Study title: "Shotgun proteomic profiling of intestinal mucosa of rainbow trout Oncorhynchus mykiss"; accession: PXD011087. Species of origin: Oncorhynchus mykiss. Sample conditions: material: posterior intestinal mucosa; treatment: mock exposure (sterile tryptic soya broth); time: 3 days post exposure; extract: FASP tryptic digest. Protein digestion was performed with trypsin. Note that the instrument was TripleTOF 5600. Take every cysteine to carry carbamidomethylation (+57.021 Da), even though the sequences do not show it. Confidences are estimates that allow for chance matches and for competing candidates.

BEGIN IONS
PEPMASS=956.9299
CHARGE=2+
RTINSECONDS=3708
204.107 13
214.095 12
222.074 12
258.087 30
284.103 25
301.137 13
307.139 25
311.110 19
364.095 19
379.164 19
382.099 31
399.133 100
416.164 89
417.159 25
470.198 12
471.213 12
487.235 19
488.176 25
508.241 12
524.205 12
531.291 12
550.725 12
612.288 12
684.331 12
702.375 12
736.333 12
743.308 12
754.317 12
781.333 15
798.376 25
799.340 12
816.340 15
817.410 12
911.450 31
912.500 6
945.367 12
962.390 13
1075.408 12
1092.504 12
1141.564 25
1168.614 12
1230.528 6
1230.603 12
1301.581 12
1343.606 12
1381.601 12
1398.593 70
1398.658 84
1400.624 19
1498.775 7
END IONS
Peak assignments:
internal-PC: 258.087
b2-NH3: 284.103
y2: 307.139
b3-NH3: 399.133
b3: 416.164
internal-PCTE: 488.176
b5: 612.288
y5: 684.331
y6: 798.376
y7: 911.450
y9: 1141.564
y10: 1301.581
y11-NH3: 1381.601
y11: 1398.658
Best candidate: WNDVPCTELNTYICK, probability 99%
Modified residues: only the fixed ones | Molecular formula: C83H125N21O27S2 | Monoisotopic mass: 1911.8495 Da | Mass error: -2.2 ppm | Intensity explained: 48% | Bond coverage: 8 of 14 | Observed mass: 1911.845 Da | Order taken from the database: W1-D3, T7-E8, T11-I13, C14-K15